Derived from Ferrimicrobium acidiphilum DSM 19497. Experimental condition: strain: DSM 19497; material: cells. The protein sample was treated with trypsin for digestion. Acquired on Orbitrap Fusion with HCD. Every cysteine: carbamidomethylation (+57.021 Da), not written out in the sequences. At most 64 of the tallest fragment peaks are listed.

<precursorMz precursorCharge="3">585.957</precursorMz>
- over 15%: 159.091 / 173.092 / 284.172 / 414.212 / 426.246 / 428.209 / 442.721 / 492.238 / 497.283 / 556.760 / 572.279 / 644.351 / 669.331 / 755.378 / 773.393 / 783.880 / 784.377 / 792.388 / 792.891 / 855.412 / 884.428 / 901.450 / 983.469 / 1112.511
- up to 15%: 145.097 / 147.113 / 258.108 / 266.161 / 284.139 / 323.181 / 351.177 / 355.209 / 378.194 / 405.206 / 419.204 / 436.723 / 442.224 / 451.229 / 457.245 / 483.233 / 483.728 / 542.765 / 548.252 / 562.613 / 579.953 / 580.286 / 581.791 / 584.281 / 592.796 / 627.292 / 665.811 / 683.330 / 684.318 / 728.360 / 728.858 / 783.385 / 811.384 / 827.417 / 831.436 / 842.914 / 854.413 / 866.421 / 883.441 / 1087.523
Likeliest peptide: ATQRDPWQEFAAAHK, probability 99%
PTMs: none | Elemental formula: C78H114N24O23 | Matched intensity: 85% | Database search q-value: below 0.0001 | Source protein: 30S ribosomal protein S1 (rpsA, A0A0D8FSJ1) | Residues: 285-299 | Organism: Ferrimicrobium acidiphilum | Observed mass: 1754.849 Da | Order taken from the database: R4-D5
Fragment matches: 147.113 is y1 | 284.172 is y2 | 355.209 is y3 | 426.246 is y4 | 497.283 is y5 | 644.351 is y6 | 773.393 is y7 | 901.450 is y8 | 451.229 is y8(2+) | 1087.523 is y9 | 592.796 is y10(2+) | 728.360 is y12(2+) | 792.388 is y13(2+) | 842.914 is y14(2+) | 173.092 is b2 | 572.279 is b5 | 669.331 is b6 | 855.412 is b7 | 428.209 is b7(2+) | 983.469 is b8 | 492.238 is b8(2+) | 1112.511 is b9 | 556.760 is b9(2+) | 665.811 is b11(2+) | 266.161 is y2-18 | 755.378 is y7-18 | 378.194 is y7-18(2+) | 883.441 is y8-18 | 884.428 is y8-17 | 442.224 is y8-18(2+) | 442.721 is y8-17(2+) | 584.281 is y10-17(2+) | 783.385 is y13-18(2+) | 783.880 is y13-17(2+) | 419.204 is b7-18(2+) | 483.233 is b8-18(2+) | 483.728 is b8-17(2+) | 548.252 is b9-17(2+) | 145.097 is a2 | 827.417 is a7 | 579.953 is parent-18(3+) | 580.286 is parent-17(3+) | 258.108 is internal QE | 284.139 is internal PW | 351.177 is internal AAAH | 159.091 is immonium W | 728.858 is y12(2+) isotope | 784.377 is y13-17(2+) isotope | 792.891 is y13(2+) isotope